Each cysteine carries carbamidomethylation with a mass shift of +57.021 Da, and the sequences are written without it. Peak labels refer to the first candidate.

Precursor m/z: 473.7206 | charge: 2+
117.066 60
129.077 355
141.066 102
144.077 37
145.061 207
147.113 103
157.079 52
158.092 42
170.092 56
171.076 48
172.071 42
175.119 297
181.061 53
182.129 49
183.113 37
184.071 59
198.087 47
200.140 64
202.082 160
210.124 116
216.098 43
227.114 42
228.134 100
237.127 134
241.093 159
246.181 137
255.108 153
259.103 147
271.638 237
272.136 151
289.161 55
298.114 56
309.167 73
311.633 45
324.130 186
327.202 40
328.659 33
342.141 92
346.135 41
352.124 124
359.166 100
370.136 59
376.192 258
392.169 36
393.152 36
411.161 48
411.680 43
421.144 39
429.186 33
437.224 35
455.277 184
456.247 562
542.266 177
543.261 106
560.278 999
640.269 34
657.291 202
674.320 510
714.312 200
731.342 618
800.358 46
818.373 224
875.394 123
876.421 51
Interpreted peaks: y1 +R = 175.12, y2 +N = 289.16, y3 +S = 376.19, y5 +SP = 560.28, y6 +N = 674.32, y7 +G = 731.34, y8 +S = 818.37, y9 +G = 875.39, b3 +AGS = 216.10, y1-NH3 = 158.09, y2-NH3 = 272.14, y3-NH3 = 359.17, y5-H2O = 542.27, y5-H2O 2+ = 271.64, y6-NH3 = 657.29, y6-H2O 2+ = 328.66, y7-NH3 = 714.31, y8-H2O = 800.36, b3-H2O = 198.09, b4-H2O = 255.11, b5-NH3 = 370.14, b8-H2O = 640.27, int GS-CO = 117.07, int GN-CO = 144.08, int GS = 145.06, int GN = 172.07, int NS-H2O = 184.07, int NS = 202.08, int SGN-H2O = 241.09, int SGN = 259.10, int SGNS = 346.14
Potential peptides:
1. AGSGNSPSNR [0.99]
Chemical formula: C35H59N15O16
Theoretical neutral mass: 945.4264 Da
Error: +0.2 ppm
Intensity explained: 63%
Backbone bonds with an ion: 8 of 9
Neutral mass: 945.427 Da
Peptide ends: one end was not made by the enzyme
Residues whose order the peaks leave open: S6-P7

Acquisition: The biological source of the sample is Cercospora armoraciae. Conditions of this sample: material: hyphal exudate droplets; medium: potato dextrose agar; time: 20 days growth. The peptides result from digestion with trypsin. Note that the instrument was Orbitrap Fusion Lumos.